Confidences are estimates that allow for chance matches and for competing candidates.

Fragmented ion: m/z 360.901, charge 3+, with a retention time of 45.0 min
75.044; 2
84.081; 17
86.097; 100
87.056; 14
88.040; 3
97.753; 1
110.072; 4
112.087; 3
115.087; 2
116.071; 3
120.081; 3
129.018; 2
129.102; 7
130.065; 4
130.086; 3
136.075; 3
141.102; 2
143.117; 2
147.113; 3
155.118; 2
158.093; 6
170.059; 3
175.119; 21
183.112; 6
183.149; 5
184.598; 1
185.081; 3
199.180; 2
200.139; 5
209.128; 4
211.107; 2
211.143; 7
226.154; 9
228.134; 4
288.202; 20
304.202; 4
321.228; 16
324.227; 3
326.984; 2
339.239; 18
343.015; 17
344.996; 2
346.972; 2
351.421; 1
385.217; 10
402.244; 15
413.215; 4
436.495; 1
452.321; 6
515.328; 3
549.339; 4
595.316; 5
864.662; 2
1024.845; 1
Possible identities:
1. KPLLNLNLR - moderate
2. KPILNLNLR - very weak
I/L variants: identical fragment masses.
Precursor neutral mass: 1079.681 Da
Explained peaks under the best match:
imm L/I	86.10
y1	175.12
y2	288.20
b3	339.24
imm K-17	84.08
b3-18	321.23
y3	402.24
imm N	87.06
y3-17	385.22
b2	226.15
int. PL	211.14
y1-17	158.09
b4	452.32
int. LN-28	200.14
int. PL-28	183.15
b5-17	549.34
int. LN	228.13
b2-17	209.13
imm R-17	112.09
int. PLL	324.23
y4	515.33

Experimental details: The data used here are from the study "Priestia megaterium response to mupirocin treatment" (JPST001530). Sample origin: Priestia megaterium NBRC 15308 = ATCC 14581. Sample conditions: strain: NBRC 15308 (ATCC 14581). Cleaved with trypsin. Run on Q Exactive.